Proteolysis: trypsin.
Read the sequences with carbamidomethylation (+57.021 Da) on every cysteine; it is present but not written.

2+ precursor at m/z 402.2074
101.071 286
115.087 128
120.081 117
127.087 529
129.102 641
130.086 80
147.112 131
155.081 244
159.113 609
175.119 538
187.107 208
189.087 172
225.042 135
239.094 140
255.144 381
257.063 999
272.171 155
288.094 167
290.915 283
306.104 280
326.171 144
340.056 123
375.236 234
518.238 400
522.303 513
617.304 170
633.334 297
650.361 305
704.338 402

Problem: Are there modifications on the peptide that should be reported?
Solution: Negative.

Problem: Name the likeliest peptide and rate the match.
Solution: VSVDMPR (prob. 98%)

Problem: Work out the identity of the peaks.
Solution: 175.119 (y1); 272.171 (y2); 518.238 (y4); 617.304 (y5); 704.338 (y6); 187.107 (b2); 255.144 (y2-NH3); 159.113 (a2)

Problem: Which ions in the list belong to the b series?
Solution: b2.

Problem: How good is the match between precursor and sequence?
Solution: Theoretical m/z 402.2076; mass error -0.6 ppm.

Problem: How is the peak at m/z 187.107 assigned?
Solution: At m/z 187.107: b2, corresponding to the first 2 residues (VS), charge 1+.